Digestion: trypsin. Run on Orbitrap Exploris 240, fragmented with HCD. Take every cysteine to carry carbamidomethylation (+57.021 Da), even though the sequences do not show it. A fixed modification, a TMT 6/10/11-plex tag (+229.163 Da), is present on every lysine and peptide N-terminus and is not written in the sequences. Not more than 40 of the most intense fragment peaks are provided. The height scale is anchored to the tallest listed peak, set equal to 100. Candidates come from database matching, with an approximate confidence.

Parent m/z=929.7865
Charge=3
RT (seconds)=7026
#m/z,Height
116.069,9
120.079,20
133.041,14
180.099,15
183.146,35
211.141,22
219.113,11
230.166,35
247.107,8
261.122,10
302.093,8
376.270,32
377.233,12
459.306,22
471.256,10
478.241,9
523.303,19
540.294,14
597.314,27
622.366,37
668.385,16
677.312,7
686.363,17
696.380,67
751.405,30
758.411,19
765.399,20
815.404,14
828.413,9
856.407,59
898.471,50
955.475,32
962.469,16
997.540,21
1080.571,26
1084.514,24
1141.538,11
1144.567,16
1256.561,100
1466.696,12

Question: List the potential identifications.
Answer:
1. FYGVCVEGDPLIM[+15.9949]VFEYM[+15.9949]K, probability 99%

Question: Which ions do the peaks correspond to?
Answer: 120.079 = imm F | 133.041 = imm C(cam) | 183.146 = internal-PL-CO | 211.141 = internal-PL | 219.113 = internal-M[+15.9949]V-CO | 230.166 = tag ion | 247.107 = internal-M[+15.9949]V | 261.122 = internal-IM[+15.9949] | 302.093 = internal-EGD | 376.270 = y1 | 377.233 = b1 | 459.306 = y2-CH4SO | 471.256 = internal-PLIM[+15.9949] | 523.303 = y2 | 540.294 = b2 | 597.314 = b3 | 622.366 = y3-CH4SO | 668.385 = a4 | 686.363 = y3 | 696.380 = b4 | 751.405 = y4-CH4SO | 815.404 = y4 | 828.413 = a5 | 856.407 = b5 | 898.471 = y5-CH4SO | 955.475 = b6 | 962.469 = y5 | 997.540 = y6-CH4SO | 1084.514 = b7 | 1141.538 = b8 | 1144.567 = y7-CH4SO | 1256.561 = b9 | 1466.696 = b11

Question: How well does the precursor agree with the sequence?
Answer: Calculation gives m/z 929.7998, hence an error of -14.3 ppm.